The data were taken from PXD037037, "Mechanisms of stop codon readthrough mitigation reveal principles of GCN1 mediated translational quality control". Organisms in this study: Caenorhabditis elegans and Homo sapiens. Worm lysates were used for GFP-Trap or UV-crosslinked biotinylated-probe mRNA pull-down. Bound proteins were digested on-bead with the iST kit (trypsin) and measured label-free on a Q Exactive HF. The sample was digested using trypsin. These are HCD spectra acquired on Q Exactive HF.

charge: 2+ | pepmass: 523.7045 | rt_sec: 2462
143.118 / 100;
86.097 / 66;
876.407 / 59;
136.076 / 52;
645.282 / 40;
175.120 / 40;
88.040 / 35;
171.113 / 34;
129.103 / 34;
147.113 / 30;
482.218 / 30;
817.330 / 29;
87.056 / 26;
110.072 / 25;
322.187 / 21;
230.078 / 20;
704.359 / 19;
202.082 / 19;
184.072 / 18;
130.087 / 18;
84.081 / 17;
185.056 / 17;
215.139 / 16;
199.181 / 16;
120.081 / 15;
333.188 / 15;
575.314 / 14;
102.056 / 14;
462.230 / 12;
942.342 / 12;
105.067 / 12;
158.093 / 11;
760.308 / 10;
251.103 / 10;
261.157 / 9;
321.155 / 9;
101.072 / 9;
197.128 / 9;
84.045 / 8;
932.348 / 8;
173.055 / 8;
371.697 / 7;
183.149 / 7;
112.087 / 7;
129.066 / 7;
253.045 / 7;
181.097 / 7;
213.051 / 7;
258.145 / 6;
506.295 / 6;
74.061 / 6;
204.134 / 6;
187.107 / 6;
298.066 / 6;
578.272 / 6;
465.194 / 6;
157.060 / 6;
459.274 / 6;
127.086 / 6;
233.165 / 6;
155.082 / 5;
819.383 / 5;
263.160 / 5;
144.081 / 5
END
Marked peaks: 175.120 (y1+ +R), 322.187 (y2+ +F), 482.218 (y3+ +C[Carbamidomethyl]), 645.282 (y4+ +Y), 760.308 (y5+ +D), 817.330 (y6+ +G), 230.078 (b2+ +ND), 158.093 (y1-NH3+), 465.194 (y3-NH3+), 213.051 (b2-NH3+), 87.056 (a1+), 202.082 (a2+), 88.040 (immonium D), 112.087 (immonium R-NH3), 120.081 (immonium F), 136.076 (immonium Y)
Putative peptide: NDGDYC[Carbamidomethyl]FR, 99%
Elemental formula: C43H59N13O16S | Calculated mass: 1045.3923 Da | Error: +2.0 ppm | Share of listed intensity explained: 33% | Cleavages seen: 6 of 7 | Protein: 60S ribosome subunit biogenesis protein NIP7 homolog (C43E11.9, P91154) | Organism: Caenorhabditis elegans | Observed mass: 1045.394 Da
Probably co-isolated: AVGDELETGR, 2+, precursor 523.76. Ions: 171.113 (b2+), 333.188 (y3+), 462.230 (y4+), 575.314 (y5+), 704.359 (y6+), 819.383 (y7+), 876.407 (y8+)